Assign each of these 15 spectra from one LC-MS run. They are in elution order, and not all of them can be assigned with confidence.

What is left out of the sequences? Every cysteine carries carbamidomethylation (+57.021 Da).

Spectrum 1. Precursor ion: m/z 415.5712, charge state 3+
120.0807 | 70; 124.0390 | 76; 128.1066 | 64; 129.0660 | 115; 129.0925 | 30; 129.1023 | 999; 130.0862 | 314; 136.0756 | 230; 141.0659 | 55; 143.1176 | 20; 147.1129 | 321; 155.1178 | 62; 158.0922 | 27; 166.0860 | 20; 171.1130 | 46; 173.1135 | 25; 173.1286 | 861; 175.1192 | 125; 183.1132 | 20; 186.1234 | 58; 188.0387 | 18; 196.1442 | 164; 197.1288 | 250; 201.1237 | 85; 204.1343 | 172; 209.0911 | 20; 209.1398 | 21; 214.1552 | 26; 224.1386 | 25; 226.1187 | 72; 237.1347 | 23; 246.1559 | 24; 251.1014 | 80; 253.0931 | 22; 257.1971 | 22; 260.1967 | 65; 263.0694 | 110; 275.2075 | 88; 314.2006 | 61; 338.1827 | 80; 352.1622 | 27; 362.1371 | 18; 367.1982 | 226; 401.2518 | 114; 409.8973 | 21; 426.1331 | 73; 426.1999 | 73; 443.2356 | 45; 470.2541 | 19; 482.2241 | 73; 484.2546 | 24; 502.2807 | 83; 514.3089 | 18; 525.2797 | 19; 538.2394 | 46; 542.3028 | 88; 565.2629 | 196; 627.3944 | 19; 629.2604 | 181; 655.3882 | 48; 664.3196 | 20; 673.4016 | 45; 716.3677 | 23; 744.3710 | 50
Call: QISDKRQELK, probability 0.90
Calculated mass: 1243.6884 Da; Protein's organism: Treponema denticola; Observed mass: 1243.692 Da
Peak assignments:
y1-H2O	129.1023
y1-NH3	130.0862
y1	147.1129
a2	214.1552
b2-H2O	224.1386
y2	260.1967
y6²⁺	401.2518
p-NH3³⁺	409.8973
b4-H2O	426.1999
b8-H2O²⁺	484.2546
y8²⁺	502.2807
y5-H2O	655.3882
y5	673.4016

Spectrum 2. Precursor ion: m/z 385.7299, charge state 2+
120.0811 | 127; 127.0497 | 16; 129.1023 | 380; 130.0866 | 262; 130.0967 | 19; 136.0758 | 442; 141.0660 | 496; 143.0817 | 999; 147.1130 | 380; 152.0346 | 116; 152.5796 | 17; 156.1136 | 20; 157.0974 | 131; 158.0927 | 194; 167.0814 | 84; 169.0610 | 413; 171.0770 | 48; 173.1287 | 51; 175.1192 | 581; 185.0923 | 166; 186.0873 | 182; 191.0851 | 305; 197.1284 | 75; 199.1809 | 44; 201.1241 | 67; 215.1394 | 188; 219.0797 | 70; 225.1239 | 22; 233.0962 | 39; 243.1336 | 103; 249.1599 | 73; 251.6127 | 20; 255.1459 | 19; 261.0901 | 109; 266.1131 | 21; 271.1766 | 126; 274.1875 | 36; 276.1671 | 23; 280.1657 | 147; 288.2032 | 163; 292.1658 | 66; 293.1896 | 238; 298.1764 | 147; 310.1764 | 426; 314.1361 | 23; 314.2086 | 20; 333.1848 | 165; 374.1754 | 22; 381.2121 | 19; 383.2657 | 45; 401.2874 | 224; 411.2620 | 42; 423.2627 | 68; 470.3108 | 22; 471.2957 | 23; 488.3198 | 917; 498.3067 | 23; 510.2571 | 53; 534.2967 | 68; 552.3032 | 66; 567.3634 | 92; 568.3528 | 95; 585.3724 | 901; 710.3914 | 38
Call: ANPSLLR, probability 0.95
Calculated mass: 769.4446 Da; Protein's organism: Treponema denticola; Observed mass: 769.445 Da
Peak assignments:
a2	158.0927
b2-NH3	169.0610
y1	175.1192
b2	186.0873
a3	255.1459
b3-NH3	266.1131
y2-NH3	271.1766
internal PSL-H2O	280.1657
y2	288.2032
y5²⁺	293.1896
internal PSL	298.1764
internal SLL	314.2086
y3	401.2874
internal PSLL	411.2620
y4-H2O	470.3108
y4-NH3	471.2957
y4	488.3198
y5-H2O	567.3634
y5	585.3724

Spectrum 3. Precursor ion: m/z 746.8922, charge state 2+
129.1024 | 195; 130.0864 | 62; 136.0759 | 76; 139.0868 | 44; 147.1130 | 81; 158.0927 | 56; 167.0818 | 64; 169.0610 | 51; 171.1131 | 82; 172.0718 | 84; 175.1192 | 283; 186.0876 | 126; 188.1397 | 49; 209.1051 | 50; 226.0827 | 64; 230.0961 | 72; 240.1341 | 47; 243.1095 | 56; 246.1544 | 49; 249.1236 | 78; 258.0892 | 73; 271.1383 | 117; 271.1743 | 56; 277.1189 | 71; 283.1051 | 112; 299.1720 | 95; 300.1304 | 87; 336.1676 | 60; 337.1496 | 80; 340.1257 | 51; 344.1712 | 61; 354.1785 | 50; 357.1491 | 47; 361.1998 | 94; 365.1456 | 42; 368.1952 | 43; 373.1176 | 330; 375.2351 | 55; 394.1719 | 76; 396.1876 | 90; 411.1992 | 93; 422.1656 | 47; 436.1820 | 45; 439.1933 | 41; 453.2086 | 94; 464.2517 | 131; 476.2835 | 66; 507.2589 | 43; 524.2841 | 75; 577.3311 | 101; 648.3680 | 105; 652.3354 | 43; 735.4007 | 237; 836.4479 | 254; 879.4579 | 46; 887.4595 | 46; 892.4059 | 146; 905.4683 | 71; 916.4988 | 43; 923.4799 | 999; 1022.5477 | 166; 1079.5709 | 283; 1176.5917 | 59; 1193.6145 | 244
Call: no confident match
Observed mass: 1491.770 Da

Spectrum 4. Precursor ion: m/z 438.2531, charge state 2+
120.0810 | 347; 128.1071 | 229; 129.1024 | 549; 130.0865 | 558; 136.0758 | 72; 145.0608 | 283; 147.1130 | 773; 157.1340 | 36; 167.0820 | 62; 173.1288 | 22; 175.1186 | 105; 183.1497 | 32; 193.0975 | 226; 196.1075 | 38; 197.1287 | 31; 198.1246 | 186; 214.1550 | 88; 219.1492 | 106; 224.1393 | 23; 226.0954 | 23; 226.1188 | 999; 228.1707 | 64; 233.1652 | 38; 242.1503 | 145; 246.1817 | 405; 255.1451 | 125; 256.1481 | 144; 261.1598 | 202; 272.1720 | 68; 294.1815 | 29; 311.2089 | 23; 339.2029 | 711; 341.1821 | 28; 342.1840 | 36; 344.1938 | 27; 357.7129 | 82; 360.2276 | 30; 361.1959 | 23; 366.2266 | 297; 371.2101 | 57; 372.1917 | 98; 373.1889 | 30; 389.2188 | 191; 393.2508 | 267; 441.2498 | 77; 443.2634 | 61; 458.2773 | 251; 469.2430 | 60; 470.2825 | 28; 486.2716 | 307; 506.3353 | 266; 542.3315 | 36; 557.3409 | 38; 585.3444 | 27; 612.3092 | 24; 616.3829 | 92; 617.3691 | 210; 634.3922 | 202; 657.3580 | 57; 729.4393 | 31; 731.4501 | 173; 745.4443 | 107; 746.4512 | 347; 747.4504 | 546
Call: GSPQLFVK, probability 0.95
Calculated mass: 874.4913 Da; Protein's organism: Treponema denticola; Observed mass: 874.492 Da
Peak assignments:
imm. F	120.0810
y1-H2O	129.1024
y1-NH3	130.0865
b2	145.0608
y1	147.1130
y2-H2O	228.1707
y2	246.1817
internal PQL	339.2029
y6-NH3²⁺	357.7129
internal LFV	360.2276
y6²⁺	366.2266
internal QLF	389.2188
y3	393.2508
internal PQLF	486.2716
y4	506.3353
internal PQLFV	585.3444
b6-H2O	612.3092
y5-NH3	617.3691
y5	634.3922
y6	731.4501

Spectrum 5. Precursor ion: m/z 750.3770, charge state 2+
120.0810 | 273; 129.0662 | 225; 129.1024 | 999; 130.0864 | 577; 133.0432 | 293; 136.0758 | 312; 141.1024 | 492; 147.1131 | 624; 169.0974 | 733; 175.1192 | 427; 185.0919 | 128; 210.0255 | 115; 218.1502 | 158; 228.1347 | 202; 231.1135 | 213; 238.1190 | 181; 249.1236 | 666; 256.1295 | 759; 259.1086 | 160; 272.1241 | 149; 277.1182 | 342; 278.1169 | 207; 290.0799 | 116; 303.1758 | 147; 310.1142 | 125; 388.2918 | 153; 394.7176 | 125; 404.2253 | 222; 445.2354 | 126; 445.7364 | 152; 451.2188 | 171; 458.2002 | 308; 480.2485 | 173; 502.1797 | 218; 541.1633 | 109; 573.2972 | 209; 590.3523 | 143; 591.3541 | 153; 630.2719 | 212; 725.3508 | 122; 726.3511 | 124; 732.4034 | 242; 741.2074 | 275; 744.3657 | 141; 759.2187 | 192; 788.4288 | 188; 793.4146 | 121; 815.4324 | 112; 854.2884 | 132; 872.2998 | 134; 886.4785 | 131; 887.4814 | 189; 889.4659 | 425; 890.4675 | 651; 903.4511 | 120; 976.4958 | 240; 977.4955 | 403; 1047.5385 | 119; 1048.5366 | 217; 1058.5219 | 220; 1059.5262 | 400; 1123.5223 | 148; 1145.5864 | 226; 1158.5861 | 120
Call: no peptide assigned
Observed mass: 1498.739 Da

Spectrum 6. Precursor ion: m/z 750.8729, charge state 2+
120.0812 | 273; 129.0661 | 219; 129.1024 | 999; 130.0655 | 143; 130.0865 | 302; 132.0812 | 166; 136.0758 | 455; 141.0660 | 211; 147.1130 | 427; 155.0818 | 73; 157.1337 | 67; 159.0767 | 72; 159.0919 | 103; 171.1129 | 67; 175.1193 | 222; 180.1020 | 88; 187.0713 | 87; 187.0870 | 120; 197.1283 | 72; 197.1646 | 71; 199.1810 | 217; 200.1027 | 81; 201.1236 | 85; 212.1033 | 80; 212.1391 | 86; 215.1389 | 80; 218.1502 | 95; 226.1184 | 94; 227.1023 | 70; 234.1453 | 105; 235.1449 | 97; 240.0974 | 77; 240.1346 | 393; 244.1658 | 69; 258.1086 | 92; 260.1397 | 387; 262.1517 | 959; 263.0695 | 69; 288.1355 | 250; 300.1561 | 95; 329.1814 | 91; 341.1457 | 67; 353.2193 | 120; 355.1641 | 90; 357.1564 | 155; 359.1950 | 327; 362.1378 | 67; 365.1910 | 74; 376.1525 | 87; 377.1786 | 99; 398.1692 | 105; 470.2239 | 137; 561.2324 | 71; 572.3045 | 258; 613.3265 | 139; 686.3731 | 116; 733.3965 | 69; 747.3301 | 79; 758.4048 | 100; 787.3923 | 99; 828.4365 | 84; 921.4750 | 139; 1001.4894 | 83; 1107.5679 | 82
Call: none found
Observed mass: 1499.731 Da

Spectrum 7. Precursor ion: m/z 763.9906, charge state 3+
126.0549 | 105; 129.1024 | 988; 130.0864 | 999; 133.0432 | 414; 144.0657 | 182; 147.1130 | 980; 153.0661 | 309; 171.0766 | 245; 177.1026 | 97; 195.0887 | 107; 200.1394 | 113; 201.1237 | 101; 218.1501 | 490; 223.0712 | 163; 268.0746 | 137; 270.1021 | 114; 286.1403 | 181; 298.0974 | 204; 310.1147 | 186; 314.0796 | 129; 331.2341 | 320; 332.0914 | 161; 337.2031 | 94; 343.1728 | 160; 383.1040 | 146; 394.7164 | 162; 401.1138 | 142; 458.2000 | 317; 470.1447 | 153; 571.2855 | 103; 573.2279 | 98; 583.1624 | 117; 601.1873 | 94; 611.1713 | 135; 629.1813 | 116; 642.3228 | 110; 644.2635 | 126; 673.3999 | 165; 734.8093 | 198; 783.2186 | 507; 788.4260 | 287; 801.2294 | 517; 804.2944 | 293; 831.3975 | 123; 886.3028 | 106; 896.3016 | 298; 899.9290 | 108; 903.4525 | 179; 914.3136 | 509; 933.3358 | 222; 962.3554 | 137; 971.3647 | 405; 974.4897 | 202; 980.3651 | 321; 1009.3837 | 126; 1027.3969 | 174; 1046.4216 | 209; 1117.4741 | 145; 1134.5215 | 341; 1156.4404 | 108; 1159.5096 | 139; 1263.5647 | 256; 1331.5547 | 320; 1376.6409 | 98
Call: unknown
Observed mass: 2288.950 Da

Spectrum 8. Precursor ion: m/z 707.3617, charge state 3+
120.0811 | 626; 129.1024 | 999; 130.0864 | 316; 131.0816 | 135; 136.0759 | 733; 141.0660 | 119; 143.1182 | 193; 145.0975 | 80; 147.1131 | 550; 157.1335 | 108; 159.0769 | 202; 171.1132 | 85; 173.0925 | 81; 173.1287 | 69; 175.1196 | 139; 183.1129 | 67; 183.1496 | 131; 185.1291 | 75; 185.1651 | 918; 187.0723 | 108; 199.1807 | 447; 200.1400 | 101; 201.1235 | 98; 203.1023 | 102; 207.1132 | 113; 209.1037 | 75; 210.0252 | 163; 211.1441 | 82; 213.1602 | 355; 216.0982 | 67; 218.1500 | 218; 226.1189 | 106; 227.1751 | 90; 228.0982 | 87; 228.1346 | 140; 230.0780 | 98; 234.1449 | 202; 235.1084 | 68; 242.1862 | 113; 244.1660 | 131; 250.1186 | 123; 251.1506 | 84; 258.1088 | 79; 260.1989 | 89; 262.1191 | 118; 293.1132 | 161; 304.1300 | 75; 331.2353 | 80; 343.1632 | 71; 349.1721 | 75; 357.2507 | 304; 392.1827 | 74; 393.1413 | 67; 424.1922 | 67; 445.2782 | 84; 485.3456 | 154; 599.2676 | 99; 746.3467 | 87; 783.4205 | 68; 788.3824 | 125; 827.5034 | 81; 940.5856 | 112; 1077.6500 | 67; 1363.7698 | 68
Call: GTSSFNYSGAAHLNLDKPLK, probability 0.90
Calculated mass: 2119.0698 Da; Protein's organism: Treponema denticola; Observed mass: 2119.063 Da
Peak assignments:
imm. F	120.0811
y1-H2O	129.1024
y1-NH3	130.0864
a2	131.0816
imm. Y	136.0759
b2-H2O	141.0660
y1	147.1131
b2	159.0769
internal SGA	216.0982
b3-H2O	228.0982
y2-H2O	242.1862
y2	260.1989
internal NLD	343.1632
y3	357.2507
y4	485.3456
y7	827.5034
y8	940.5856
y9	1077.6500
y13	1363.7698

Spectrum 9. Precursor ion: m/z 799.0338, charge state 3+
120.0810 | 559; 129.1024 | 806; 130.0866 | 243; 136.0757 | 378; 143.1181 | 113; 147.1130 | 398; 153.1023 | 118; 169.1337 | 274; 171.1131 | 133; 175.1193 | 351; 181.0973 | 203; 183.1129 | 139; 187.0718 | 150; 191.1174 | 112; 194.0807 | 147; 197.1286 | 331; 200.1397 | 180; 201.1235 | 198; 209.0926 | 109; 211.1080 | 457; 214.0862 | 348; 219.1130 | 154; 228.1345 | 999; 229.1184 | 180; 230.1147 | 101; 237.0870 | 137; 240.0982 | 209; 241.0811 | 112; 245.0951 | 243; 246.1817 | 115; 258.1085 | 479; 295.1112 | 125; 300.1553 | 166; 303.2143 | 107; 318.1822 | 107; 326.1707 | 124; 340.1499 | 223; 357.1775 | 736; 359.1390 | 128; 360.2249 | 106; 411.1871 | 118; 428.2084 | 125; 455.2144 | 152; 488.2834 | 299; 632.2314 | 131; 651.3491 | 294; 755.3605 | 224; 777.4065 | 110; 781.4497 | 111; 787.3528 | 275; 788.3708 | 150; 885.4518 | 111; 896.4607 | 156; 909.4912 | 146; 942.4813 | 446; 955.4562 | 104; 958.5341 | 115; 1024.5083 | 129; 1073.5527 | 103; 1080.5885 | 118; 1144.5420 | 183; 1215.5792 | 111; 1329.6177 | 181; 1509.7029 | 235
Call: unidentified
Observed mass: 2394.080 Da

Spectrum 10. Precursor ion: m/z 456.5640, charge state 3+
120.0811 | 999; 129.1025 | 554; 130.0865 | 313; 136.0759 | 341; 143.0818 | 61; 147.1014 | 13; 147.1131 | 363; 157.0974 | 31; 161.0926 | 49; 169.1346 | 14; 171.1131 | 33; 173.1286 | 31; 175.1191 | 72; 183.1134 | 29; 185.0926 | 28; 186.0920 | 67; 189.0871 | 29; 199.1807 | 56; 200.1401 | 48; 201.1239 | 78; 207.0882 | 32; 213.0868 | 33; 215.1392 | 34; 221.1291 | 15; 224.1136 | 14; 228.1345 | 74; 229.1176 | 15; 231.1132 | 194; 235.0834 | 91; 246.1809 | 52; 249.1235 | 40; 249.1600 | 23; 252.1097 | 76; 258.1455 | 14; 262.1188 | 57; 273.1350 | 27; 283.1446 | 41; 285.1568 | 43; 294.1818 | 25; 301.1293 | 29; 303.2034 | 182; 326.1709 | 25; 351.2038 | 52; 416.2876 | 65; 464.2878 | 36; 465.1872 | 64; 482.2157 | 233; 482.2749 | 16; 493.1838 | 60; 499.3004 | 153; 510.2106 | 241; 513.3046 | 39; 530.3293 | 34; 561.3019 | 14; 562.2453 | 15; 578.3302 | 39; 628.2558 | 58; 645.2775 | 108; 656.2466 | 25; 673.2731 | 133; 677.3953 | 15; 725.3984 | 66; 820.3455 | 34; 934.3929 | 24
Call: EFNHYFNIGVK, probability 0.98
Calculated mass: 1366.6670 Da; Protein's organism: Treponema denticola; Observed mass: 1366.670 Da
Peak assignments:
imm. F	120.0811
y1-H2O	129.1025
y1-NH3	130.0865
imm. Y	136.0759
y1	147.1131
internal GV	157.0974
internal IG	171.1131
internal NI-CO	200.1401
internal NH-CO	224.1136
internal NI	228.1345
y2	246.1809
a2	249.1235
internal NH	252.1097
internal FN	262.1188
internal HY-CO	273.1350
internal NIG	285.1568
internal HY	301.1293
y3	303.2034
y4	416.2876
b4-H2O	510.2106
y5-NH3	513.3046
y5	530.3293
internal FNHY	562.2453
b5-H2O	673.2731
y6	677.3953
b6-H2O	820.3455
b7-H2O	934.3929

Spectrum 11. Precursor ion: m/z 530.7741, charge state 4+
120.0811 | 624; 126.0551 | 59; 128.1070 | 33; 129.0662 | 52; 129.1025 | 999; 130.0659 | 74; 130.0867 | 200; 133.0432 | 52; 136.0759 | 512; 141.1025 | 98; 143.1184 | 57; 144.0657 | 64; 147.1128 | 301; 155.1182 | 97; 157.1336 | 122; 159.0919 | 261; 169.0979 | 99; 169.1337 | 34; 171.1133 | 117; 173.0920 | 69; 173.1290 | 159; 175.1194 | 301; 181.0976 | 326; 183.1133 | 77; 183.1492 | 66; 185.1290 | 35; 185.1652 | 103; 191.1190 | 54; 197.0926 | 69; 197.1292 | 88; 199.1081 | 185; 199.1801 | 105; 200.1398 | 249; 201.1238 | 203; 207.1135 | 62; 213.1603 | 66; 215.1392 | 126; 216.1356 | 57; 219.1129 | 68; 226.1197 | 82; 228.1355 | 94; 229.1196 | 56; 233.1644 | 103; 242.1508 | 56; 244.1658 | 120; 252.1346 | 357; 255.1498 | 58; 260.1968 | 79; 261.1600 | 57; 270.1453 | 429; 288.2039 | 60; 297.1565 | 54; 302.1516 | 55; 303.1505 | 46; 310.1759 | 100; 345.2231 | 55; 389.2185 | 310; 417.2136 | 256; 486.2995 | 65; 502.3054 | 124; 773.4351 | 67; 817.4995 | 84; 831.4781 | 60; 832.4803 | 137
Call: no confident match
Observed mass: 2119.067 Da

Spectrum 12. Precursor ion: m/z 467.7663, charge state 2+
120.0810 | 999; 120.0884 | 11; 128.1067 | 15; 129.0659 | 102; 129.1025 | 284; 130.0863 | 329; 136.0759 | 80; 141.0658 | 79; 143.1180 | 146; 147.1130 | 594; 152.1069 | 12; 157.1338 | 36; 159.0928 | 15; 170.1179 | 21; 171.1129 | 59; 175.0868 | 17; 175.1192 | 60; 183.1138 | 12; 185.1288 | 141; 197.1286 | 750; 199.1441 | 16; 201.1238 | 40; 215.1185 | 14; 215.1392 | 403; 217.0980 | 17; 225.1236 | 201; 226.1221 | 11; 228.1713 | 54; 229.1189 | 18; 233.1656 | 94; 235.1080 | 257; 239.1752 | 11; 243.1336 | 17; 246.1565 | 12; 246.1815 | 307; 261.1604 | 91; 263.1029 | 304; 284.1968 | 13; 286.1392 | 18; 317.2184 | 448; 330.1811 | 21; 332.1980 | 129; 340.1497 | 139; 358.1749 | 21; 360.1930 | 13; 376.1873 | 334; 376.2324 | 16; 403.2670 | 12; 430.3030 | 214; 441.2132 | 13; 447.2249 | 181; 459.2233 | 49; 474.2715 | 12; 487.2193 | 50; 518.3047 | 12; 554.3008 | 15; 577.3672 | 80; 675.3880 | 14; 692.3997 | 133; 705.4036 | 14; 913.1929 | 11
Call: ELDFIAVK, probability 0.98
Calculated mass: 933.5171 Da; Protein's organism: Treponema denticola; Observed mass: 933.518 Da
Peak assignments:
imm. F	120.0810
y1-H2O	129.1025
y1-NH3	130.0863
internal AV-CO	143.1180
y1	147.1130
internal IA-CO	157.1338
internal AV	171.1129
internal IA	185.1288
internal LD-CO	201.1238
a2	215.1392
b2-H2O	225.1236
y2-H2O	228.1713
internal LD	229.1189
internal FI-CO	233.1656
internal DF-CO	235.1080
b2	243.1336
y2	246.1815
internal FI	261.1604
internal DF	263.1029
internal IAV	284.1968
y3	317.2184
internal FIA	332.1980
b3-H2O	340.1497
internal LDF	376.1873
y4	430.3030
internal DFIA	447.2249
b4-H2O	487.2193
y5	577.3672
y6	692.3997

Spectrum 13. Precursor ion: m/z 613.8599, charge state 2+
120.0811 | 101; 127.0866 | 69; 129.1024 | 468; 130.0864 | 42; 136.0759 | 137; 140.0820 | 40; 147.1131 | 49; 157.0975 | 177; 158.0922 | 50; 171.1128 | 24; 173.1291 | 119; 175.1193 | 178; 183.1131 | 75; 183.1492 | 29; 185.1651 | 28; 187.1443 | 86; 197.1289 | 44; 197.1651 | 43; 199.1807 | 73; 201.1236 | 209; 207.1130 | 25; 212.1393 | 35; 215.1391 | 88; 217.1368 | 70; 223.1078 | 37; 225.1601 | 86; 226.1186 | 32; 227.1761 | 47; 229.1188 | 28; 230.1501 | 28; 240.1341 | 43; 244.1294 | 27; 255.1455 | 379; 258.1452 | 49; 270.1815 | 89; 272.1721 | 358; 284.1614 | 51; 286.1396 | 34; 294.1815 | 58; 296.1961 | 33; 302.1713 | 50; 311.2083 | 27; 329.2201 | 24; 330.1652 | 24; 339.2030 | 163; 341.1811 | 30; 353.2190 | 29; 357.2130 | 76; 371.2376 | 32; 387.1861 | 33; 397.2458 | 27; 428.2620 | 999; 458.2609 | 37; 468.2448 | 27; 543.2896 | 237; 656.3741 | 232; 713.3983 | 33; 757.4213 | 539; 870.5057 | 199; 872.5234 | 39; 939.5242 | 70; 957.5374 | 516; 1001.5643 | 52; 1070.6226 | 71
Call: none found
Observed mass: 1225.705 Da

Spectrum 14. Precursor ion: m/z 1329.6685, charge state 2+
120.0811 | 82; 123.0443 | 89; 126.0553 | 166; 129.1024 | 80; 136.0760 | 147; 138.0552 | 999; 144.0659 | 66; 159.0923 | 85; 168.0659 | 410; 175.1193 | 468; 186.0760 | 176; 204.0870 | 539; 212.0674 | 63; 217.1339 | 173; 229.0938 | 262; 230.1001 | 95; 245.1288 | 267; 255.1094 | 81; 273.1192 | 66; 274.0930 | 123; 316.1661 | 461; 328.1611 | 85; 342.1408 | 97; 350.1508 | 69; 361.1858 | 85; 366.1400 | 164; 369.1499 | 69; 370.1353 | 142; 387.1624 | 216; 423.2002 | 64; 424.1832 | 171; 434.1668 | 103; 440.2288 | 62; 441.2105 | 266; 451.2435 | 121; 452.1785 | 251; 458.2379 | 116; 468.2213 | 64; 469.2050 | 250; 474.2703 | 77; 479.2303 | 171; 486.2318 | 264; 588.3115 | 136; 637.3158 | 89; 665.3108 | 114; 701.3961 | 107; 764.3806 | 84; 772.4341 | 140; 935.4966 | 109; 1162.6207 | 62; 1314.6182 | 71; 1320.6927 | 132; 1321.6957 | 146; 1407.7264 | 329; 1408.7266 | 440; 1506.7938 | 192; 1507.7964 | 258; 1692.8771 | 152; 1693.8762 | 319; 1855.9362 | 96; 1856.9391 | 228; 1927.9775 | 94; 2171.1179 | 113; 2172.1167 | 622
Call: unidentified
Observed mass: 2657.322 Da

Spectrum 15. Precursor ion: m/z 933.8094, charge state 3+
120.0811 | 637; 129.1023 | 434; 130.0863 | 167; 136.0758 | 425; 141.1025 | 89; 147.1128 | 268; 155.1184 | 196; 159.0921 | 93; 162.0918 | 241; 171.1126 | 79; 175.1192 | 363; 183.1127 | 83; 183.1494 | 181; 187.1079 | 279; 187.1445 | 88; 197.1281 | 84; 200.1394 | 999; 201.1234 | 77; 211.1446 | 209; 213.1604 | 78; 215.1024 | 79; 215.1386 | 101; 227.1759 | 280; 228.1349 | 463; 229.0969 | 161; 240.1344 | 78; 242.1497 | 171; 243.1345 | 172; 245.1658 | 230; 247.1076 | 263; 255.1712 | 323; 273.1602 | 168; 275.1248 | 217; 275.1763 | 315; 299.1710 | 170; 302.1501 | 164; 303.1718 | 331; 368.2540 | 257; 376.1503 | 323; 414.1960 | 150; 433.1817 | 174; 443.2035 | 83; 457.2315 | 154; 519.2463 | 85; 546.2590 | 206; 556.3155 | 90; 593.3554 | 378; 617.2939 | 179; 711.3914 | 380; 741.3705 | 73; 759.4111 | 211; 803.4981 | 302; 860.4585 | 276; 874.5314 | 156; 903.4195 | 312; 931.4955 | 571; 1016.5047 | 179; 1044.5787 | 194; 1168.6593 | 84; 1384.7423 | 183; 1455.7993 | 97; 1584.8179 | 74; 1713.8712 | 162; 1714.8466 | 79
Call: NIADVLDMTIEEASEFFAPIPHIAR, probability 0.99
Calculated mass: 2798.3949 Da; Protein's organism: Treponema denticola; Observed mass: 2798.406 Da
Peak assignments:
imm. F	120.0811
y1	175.1192
a2	200.1394
b2	228.1349
b3	299.1710
b4	414.1960
y5	593.3554
b7	741.3705
y7	803.4981
y8	874.5314
y10	1168.6593
y12	1384.7423
y13	1455.7993
y14	1584.8179
y15	1713.8712

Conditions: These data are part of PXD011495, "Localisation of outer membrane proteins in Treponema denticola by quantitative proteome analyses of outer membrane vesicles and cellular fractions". Organism: Treponema denticola ATCC 35405. For digestion, trypsin was used. Fragment spectra were generated by HCD and measured on Q Exactive.